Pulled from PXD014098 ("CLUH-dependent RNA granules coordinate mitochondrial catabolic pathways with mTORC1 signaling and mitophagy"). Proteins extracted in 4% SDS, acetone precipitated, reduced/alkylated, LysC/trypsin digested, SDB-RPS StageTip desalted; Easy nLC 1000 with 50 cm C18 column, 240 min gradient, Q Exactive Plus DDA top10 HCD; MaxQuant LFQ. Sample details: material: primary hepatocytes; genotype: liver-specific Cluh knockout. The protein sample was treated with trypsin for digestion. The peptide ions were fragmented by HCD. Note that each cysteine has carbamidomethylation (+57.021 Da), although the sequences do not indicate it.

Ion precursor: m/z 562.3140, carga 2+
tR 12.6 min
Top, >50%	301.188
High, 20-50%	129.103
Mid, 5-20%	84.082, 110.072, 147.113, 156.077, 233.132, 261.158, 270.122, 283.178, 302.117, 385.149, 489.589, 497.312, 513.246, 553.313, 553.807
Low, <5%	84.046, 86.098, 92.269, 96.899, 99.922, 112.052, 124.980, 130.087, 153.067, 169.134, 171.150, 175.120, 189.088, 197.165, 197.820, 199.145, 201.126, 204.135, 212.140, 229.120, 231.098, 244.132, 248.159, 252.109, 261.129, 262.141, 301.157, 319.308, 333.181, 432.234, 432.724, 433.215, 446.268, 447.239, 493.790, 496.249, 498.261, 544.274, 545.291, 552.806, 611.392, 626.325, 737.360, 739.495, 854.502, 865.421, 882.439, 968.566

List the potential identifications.
KIQQLKN(+0.98)NH
Posterior probability: 0.99

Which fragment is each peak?
156.08 is y1, 270.12 is y2, 385.15 is y3, 513.25 is y4, 626.33 is y5, 882.44 is y7, 498.26 is y8²⁺, 611.39 is b5, 739.50 is b6, 854.50 is b7, 968.57 is b8, 252.11 is y2-H2O, 737.36 is y6-NH3, 865.42 is y7-NH3, 433.22 is y7-NH3²⁺, 553.31 is prec-H2O²⁺, 553.81 is prec-NH3²⁺, 84.05 is imm Q-NH3, 84.08 is imm K-NH3, 86.10 is imm L/I, 110.07 is imm H

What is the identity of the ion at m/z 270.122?
Peak at m/z 270.122, assigned y2: the last 2 residues (NH), charge 1+.

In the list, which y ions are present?
y1, y2, y3, y4, y5, y7 and y8.

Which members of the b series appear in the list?
b5, b6, b7 and b8.

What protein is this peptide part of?
ATPase inhibitor, mitochondrial (Atp5if1, O35143), residues 98 to 106.